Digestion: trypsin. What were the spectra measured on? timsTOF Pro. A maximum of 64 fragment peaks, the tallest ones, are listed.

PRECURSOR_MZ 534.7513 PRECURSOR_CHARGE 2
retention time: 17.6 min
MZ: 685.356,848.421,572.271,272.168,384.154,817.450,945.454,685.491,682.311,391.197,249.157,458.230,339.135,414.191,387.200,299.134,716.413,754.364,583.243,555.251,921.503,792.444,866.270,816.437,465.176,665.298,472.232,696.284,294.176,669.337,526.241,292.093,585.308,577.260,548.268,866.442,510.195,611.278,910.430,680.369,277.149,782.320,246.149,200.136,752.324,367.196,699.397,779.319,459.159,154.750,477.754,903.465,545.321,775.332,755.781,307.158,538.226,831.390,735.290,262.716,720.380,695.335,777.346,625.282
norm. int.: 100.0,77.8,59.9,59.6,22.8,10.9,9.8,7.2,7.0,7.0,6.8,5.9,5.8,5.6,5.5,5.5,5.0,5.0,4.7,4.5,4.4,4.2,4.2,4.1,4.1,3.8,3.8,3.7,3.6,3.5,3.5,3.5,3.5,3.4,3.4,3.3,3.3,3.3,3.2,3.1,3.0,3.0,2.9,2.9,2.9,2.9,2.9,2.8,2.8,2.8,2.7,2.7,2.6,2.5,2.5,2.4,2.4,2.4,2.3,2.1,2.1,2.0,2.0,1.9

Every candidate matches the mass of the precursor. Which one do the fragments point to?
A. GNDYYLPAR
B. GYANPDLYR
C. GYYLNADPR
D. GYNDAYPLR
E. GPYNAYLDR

Selected: C, GYYLNADPR.

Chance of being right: 0.99
What each peak is: y2 at 272.168; y3 at 387.200; y4 at 458.230; y5 at 572.271; y6 at 685.356; y7 at 848.421; b3 at 384.154; b5 at 611.278; b6 at 682.311; y5-NH3 at 555.251; y7-NH3 at 831.390; b6-NH3 at 665.298; b7-H2O at 779.319; precursor-NH3²⁺ at 526.241; internal-YLN at 391.197; internal-LNAD at 414.191